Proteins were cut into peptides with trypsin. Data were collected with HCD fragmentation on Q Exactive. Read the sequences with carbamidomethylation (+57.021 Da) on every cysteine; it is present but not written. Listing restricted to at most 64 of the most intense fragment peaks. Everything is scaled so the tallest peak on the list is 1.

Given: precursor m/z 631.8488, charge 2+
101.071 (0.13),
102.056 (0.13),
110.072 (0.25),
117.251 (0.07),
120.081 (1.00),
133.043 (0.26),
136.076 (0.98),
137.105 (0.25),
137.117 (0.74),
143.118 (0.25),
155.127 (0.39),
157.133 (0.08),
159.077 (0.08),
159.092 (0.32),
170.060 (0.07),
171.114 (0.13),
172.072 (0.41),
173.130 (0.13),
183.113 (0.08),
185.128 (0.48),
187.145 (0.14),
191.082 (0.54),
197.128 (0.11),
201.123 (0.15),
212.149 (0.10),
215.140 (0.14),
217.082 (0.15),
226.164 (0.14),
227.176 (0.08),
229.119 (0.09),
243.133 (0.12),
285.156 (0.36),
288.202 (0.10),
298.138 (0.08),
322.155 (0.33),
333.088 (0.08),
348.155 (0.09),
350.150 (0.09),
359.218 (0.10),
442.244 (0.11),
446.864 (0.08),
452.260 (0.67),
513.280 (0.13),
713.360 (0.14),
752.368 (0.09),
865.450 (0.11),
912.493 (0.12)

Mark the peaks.
* 155.127 = y1
* 212.149 = y2
* 359.218 = y3
* 752.368 = y6
* 865.450 = y7
* 172.072 = b2
* 285.156 = b3
* 137.117 = y1-18
* 102.056 = immonium E
* 120.081 = immonium F
* 136.076 = immonium Y

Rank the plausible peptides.
GNLLIYTEFGK(+8.01) (confidence 0.99)

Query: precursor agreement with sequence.
Using the theoretical m/z of 631.8472, one obtains an error of +2.6 ppm.

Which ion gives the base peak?
For m/z 120.081, the assignment is immonium F: the immonium ion of phenylalanine.